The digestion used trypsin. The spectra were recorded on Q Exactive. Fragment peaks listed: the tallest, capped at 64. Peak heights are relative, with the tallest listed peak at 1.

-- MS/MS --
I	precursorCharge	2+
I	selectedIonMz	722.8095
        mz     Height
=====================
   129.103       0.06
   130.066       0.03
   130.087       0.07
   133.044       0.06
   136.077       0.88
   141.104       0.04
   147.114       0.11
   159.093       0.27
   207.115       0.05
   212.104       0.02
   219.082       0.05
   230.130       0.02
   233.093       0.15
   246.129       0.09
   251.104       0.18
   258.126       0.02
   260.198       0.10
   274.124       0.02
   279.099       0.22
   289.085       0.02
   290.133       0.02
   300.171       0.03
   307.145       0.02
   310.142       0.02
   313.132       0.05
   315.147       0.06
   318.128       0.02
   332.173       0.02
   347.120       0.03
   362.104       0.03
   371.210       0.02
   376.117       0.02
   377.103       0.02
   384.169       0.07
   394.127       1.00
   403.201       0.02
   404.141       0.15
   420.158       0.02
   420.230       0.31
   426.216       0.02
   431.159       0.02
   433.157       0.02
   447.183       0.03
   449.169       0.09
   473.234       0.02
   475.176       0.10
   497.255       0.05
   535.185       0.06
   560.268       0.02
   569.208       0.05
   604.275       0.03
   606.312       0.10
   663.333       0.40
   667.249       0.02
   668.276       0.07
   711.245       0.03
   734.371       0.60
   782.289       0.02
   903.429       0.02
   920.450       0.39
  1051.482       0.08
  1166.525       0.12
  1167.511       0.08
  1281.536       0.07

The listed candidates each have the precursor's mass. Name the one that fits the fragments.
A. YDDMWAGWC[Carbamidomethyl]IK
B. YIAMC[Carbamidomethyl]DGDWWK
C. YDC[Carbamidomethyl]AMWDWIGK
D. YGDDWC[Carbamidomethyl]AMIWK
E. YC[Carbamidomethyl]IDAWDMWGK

Answer: A

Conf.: 99%
Peak assignments: 129.103 (y1-H2O) | 130.087 (y1-NH3) | 133.044 (imm. C(cam)) | 136.077 (imm. Y) | 147.114 (y1) | 159.093 (imm. W) | 230.130 (int(WA-CO)) | 246.129 (int(C[Carbamidomethyl]I-CO)) | 251.104 (a2) | 258.126 (int(WA)) | 260.198 (y2) | 274.124 (int(C[Carbamidomethyl]I)) | 279.099 (b2) | 290.133 (int(MW-CO)) | 315.147 (int(WAG)) | 318.128 (int(MW)) | 332.173 (y5++) | 347.120 (int(WC[Carbamidomethyl])) | 362.104 (int(DDM)) | 376.117 (b3-H2O) | 394.127 (b3) | 403.201 (y3-NH3) | 404.141 (int(GWC[Carbamidomethyl])) | 420.230 (y3) | 433.157 (int(DMW)) | 475.176 (int(AGWC[Carbamidomethyl])) | 606.312 (y4) | 663.333 (y5) | 711.245 (b5) | 734.371 (y6) | 782.289 (b6) | 903.429 (y7-NH3) | 920.450 (y7) | 1051.482 (y8) | 1166.525 (y9) | 1281.536 (y10)